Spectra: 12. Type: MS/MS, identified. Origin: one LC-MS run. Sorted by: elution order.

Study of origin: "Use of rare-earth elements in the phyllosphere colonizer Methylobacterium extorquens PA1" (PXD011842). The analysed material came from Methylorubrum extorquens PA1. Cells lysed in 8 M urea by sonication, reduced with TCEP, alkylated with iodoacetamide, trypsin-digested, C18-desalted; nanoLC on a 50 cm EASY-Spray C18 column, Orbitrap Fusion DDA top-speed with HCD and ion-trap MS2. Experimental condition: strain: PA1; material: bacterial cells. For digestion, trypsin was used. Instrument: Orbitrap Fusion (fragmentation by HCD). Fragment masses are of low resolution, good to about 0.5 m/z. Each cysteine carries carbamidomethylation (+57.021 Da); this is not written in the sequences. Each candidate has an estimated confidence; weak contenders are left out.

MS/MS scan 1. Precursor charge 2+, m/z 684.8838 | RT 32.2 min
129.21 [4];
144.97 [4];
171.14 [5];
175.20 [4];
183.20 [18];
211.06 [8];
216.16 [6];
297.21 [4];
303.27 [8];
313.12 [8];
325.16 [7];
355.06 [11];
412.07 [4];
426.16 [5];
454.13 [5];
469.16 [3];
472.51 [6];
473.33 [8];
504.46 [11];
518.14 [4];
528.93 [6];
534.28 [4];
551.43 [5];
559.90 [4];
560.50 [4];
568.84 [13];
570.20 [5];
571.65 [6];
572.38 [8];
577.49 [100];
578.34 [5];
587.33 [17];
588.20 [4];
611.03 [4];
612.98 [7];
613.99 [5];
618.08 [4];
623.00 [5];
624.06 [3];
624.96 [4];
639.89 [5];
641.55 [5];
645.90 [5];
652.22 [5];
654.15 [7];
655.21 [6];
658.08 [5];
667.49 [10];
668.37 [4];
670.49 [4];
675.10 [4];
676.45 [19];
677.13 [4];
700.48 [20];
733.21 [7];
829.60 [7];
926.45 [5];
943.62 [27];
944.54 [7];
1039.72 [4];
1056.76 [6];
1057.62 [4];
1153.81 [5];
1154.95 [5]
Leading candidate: SGAPINEINAVRK, 99%
Bonds covered: 9 of 12 | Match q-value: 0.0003
Ions assigned:
303.27	y2
473.33	y4
587.33	y5
700.48	y6
829.60	y7
943.62	y8
1056.76	y9
528.93	y9^2
1153.81	y10
577.49	y10^2
612.98	y11^2
216.16	b3
313.12	b4
129.21	y1-H2O
926.45	y8-NH3
1039.72	y9-NH3
588.20	y5 isotope
944.54	y8 isotope
1057.62	y9 isotope

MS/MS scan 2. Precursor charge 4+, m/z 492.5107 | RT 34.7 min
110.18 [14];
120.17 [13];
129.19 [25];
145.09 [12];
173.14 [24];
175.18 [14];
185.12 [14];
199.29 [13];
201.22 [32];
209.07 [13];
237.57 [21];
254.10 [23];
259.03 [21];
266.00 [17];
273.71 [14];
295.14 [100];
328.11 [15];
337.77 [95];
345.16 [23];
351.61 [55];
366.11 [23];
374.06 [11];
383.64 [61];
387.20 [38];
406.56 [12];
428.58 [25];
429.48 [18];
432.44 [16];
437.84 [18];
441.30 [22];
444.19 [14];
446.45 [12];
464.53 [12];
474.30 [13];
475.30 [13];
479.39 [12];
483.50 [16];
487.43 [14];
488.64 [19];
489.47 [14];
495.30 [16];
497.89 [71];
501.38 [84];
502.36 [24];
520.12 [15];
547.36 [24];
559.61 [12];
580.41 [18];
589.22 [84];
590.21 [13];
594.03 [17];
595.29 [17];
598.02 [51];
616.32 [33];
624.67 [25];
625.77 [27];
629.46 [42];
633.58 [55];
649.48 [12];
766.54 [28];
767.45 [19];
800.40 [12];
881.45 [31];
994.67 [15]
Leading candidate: GAHAHDIATVIDHQGVAVR, 99%
Bonds covered: 15 of 18 | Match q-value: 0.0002
Ions assigned:
175.18	y1
345.16	y3
444.19	y4
501.38	y5
629.46	y6
766.54	y7
881.45	y8
994.67	y9
497.89	y9^2
547.36	y10^2
598.02	y11^2
633.58	y12^2
129.19	b2
266.00	b3
474.30	b5
589.22	b6
295.14	b6^2
351.61	b7^2
387.20	b8^2
437.84	b9^2
487.43	b10^2
110.18	Imm-H
502.36	y5 isotope
590.21	b6 isotope

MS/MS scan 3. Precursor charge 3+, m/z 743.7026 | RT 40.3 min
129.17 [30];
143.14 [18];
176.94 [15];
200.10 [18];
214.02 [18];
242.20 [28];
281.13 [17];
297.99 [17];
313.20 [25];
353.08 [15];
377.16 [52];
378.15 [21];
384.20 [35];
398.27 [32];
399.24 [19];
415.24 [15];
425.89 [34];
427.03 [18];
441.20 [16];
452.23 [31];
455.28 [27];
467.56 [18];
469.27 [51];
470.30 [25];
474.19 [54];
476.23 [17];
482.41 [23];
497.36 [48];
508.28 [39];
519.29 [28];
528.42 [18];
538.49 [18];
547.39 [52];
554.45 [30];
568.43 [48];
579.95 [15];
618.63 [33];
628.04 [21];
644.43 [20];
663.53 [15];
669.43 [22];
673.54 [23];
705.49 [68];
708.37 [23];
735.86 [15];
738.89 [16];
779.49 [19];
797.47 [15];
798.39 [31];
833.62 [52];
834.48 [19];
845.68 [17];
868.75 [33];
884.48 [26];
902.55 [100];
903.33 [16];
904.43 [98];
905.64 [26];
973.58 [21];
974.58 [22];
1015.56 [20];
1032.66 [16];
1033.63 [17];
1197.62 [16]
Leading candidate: MLHVAEETSGAAQAQSAAVTTR, 90%
Bonds covered: 9 of 21 | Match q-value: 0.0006 | Protein's organism: Methylorubrum extorquens
Ions assigned:
377.16	y3
476.23	y4
547.39	y5
618.63	y6
705.49	y7
833.62	y8
904.43	y9
1032.66	y10
528.42	b10^2
1197.62	b12
1015.56	y10-NH3
797.47	b16-H2O^2
868.75	b18-H2O^2
663.53	b13^2 or b6-H2O
834.48	y8 isotope

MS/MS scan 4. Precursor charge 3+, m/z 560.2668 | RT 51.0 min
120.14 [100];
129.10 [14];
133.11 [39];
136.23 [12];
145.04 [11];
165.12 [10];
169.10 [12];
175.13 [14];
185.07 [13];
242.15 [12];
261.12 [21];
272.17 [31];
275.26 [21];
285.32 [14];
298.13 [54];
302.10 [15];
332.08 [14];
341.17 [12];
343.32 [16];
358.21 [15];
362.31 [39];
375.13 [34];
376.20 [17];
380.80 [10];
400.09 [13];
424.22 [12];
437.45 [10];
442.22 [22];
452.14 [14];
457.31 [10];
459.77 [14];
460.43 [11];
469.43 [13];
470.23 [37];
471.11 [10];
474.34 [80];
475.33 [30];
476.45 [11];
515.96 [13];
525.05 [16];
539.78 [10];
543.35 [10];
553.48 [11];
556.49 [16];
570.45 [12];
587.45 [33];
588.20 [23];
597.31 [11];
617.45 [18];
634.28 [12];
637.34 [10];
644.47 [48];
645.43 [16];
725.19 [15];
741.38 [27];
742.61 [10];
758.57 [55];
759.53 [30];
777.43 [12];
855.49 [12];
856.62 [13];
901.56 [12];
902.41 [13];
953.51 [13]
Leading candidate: GSPAETAFCNGLVNNK, 99%
Bonds covered: 11 of 15 | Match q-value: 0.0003 | Protein's organism: Methylorubrum extorquens
Ions assigned:
261.12	y2
375.13	y3
474.34	y4
587.45	y5
644.47	y6
758.57	y7
459.77	y8^2
145.04	b2
242.15	b3
442.22	b5
543.35	b6
272.17	b6^2
358.21	y3-NH3
457.31	y4-NH3
424.22	b5-H2O
120.14	Imm-F
475.33	y4 isotope
645.43	y6 isotope
759.53	y7 isotope

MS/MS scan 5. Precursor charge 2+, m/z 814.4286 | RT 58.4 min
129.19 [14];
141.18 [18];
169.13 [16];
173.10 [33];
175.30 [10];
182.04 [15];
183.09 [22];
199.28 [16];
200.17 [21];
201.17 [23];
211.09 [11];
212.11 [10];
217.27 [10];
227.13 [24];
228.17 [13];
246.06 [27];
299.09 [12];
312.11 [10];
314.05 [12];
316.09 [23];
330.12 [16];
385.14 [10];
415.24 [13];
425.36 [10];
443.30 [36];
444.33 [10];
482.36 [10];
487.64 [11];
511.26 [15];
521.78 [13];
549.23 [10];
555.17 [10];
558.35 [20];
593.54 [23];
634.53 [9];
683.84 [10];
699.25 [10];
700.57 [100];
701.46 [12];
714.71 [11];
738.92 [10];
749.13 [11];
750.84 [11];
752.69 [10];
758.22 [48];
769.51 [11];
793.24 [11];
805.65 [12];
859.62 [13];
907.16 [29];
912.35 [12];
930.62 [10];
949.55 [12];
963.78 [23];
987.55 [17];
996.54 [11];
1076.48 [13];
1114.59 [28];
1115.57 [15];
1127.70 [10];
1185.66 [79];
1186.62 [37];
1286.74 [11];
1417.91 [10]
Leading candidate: LPMTPTGASGEAVAGLR, 99%
Bonds covered: 8 of 16 | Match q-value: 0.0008
Ions assigned:
175.30	y1
859.62	y9
930.62	y10
987.55	y11
1185.66	y13
593.54	y13^2
1286.74	y14
1417.91	y15
758.22	y16^2
211.09	b2
443.30	b4
769.51	b8
700.57	y15-H2O^2
425.36	b4-H2O
183.09	a2
314.05	a3
415.24	a4
805.65	parent-H2O^2
444.33	b4 isotope
1186.62	y13 isotope

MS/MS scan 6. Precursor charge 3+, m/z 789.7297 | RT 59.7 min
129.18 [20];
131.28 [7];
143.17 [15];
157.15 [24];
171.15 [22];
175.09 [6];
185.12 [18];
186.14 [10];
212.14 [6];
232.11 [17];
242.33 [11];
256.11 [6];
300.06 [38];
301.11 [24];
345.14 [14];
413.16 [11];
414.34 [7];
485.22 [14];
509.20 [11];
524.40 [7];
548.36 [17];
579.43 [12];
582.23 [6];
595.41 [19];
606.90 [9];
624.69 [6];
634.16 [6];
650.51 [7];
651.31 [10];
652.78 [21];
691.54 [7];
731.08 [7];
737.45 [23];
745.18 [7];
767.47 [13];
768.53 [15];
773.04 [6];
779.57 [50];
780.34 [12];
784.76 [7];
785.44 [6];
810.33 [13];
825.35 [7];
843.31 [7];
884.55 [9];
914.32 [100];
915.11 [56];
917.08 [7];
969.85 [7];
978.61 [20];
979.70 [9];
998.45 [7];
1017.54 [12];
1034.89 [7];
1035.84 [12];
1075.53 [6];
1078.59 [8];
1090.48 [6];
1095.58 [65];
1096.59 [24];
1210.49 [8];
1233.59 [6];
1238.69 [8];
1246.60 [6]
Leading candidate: AVELKPGDPTINDHLGDAYWR, 99%
Bonds covered: 11 of 20 | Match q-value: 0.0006
Ions assigned:
175.09	y1
595.41	y4
767.47	y6
1017.54	y8
509.20	y8^2
1246.60	y10
731.08	y12^2
779.57	y13^2
914.32	y16^2
1034.89	y18^2
171.15	b2
300.06	b3
413.16	b4
810.33	b8
157.15	y1-H2O
143.17	a2

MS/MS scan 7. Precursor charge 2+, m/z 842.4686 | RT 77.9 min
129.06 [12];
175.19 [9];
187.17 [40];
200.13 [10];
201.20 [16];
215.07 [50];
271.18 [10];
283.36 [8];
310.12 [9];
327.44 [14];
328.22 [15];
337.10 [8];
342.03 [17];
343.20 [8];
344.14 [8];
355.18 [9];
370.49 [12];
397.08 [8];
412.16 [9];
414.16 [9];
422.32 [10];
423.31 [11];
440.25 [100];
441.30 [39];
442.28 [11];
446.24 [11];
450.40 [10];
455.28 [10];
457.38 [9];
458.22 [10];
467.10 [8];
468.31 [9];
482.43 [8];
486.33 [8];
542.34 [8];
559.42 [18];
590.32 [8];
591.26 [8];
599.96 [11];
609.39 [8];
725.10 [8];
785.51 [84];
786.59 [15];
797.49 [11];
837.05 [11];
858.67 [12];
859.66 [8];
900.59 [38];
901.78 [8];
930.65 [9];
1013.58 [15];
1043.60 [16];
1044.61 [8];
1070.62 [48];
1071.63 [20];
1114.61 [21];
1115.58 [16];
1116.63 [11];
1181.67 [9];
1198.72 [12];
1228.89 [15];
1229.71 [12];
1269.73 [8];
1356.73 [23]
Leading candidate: TILSAQGIDPELASLR, 99%
Bonds covered: 11 of 15 | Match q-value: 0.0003
Ions assigned:
175.19	y1
446.24	y4
559.42	y5
785.51	y7
900.59	y8
1013.58	y9
1070.62	y10
1198.72	y11
599.96	y11^2
1269.73	y12
1356.73	y13
215.07	b2
328.22	b3
486.33	b5
271.18	y2-NH3
542.34	y5-NH3
1181.67	y11-NH3
468.31	b5-H2O
187.17	a2
786.59	y7 isotope
901.78	y8 isotope
1071.63	y10 isotope

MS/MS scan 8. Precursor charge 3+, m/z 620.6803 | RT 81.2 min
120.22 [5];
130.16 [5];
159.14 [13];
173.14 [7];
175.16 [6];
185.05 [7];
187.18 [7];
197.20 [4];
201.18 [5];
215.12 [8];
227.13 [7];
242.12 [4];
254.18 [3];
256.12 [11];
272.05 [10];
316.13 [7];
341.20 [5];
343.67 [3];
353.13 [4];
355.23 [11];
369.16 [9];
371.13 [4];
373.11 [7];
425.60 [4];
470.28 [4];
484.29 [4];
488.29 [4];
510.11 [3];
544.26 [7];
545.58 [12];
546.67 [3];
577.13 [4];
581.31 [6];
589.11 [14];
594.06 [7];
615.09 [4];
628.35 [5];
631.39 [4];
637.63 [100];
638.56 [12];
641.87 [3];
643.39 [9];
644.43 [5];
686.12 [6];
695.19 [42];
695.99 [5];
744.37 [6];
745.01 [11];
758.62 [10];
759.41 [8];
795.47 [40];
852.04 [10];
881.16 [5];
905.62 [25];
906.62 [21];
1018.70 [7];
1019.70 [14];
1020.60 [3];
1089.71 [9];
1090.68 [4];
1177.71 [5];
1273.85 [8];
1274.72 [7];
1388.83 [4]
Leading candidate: TGITVDPSALFDVQIKR, 99%
Bonds covered: 10 of 16 | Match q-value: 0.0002
Ions assigned:
175.16	y1
643.39	y5
758.62	y6
905.62	y7
1018.70	y8
510.11	y8^2
1089.71	y9
545.58	y9^2
589.11	y10^2
1273.85	y11
637.63	y11^2
1388.83	y12
695.19	y12^2
159.14	b2
254.18	b3-H2O
355.23	b4-H2O
120.22	Imm-F
644.43	y5 isotope
1090.68	y9 isotope
1274.72	y11 isotope

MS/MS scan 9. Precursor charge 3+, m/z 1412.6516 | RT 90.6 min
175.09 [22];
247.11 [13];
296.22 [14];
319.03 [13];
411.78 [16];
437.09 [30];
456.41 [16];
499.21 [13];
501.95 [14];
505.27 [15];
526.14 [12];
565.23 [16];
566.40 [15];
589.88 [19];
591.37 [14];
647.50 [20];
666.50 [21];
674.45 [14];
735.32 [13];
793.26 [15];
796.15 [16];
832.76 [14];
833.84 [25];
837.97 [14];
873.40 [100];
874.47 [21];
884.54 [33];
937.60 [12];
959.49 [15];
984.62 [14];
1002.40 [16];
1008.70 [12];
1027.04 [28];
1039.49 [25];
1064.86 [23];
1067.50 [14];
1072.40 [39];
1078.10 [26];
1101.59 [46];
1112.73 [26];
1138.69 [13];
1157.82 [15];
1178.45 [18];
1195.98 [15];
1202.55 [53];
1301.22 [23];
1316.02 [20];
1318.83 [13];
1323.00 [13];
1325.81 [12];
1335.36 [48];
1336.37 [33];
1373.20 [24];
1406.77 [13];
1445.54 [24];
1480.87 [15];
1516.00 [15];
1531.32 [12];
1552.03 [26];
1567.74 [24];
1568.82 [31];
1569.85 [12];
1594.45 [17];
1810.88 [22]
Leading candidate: NFDVNRDGFINGFAPGSGCNYTNFGAGAITVEPECVNVR, 90%
Bonds covered: 7 of 38 | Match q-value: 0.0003 | Protein's organism: Methylorubrum extorquens
Ions assigned:
175.09	y1
873.40	y7
437.09	y7^2
1002.40	y8
501.95	y8^2
1101.59	y9
1202.55	y10
1335.36	y25^2
1178.45	b10
589.88	b10^2
1567.74	b14
1406.77	parent-H2O^3
874.47	y7 isotope

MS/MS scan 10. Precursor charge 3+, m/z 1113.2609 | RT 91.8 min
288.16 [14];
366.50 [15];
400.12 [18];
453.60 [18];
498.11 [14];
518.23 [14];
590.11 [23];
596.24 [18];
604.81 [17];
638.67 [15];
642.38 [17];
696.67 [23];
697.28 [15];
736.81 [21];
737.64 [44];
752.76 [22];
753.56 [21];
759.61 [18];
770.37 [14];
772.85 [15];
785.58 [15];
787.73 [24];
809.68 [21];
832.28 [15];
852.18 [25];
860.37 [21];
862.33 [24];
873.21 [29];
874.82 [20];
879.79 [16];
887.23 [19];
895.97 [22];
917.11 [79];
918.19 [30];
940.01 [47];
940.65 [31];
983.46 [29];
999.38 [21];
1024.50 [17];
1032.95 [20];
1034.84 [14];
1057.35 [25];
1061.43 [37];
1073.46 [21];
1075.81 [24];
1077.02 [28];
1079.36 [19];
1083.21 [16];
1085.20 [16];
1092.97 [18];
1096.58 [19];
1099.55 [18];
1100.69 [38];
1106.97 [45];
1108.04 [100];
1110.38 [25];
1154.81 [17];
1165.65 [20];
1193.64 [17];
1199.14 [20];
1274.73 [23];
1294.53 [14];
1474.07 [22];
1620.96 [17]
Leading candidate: IEYDPNRTAFIALITFPDGKQSYILAPQR, 90%
Bonds covered: 7 of 28 | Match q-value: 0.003 | Protein's organism: Methylorubrum extorquens
Ions assigned:
400.12	y3
697.28	y6
917.11	y16^2
940.01	y25^3
1032.95	y27^3
696.67	b12^2
809.68	b14^2
1075.81	y28^3 or y9

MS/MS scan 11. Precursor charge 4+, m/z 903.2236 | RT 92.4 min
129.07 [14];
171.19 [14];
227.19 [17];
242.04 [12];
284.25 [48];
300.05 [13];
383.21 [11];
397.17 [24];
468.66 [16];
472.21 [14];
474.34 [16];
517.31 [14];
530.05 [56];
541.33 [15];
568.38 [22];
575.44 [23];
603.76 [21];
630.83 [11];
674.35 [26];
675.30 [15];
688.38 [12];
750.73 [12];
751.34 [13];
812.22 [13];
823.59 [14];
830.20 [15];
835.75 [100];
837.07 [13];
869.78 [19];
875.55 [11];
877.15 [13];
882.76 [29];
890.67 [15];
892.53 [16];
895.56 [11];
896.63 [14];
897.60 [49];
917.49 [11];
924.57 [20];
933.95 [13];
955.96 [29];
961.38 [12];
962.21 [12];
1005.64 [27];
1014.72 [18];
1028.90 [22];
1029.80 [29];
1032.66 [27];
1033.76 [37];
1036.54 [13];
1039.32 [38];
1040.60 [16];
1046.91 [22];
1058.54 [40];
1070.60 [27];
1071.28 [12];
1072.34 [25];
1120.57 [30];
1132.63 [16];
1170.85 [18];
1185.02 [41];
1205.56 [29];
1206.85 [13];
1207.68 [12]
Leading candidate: AVLLVPAEGDHVAVCSSDKLMLVFPASEVTELGR, 90%
Bonds covered: 11 of 33 | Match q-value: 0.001 | Protein's organism: Methylorubrum extorquens
Ions assigned:
474.34	y4
674.35	y6
961.38	y9
1058.54	y10
530.05	y10^2
1205.56	y11
895.56	y16^2
837.07	y23^3
882.76	y24^3
171.19	b2
284.25	b3
397.17	b4
575.44	y5 or b6-H2O
675.30	y6 isotope

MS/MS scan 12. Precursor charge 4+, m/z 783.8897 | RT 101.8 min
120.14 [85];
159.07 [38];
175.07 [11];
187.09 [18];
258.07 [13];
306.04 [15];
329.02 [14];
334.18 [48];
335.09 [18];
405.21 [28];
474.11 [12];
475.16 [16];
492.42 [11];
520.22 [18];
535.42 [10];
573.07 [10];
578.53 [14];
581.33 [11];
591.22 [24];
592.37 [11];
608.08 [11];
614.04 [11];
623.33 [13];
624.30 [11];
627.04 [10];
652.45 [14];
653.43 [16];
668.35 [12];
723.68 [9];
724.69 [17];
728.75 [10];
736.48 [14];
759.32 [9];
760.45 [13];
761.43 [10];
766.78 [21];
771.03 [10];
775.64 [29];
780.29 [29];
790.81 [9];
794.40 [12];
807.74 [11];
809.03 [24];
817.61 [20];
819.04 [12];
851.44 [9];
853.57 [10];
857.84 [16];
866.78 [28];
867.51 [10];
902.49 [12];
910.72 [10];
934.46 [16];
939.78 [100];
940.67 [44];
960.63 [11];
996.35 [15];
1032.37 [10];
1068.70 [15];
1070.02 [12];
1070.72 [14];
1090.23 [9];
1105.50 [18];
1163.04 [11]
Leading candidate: ADFWAAFDAFIPGHLVHSAVGEAAPHATVAG, 90%
Bonds covered: 8 of 30 | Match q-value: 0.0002 | Protein's organism: Methylorubrum extorquens
Ions assigned:
652.45	y7
794.40	y9
939.78	y20^2
1070.02	y22^2
187.09	b2
334.18	b3
520.22	b4
591.22	b5
996.35	y21^2 or b29^3
1105.50	b21^2 or y23^2
120.14	Imm-F
159.07	Imm-W
592.37	b5 isotope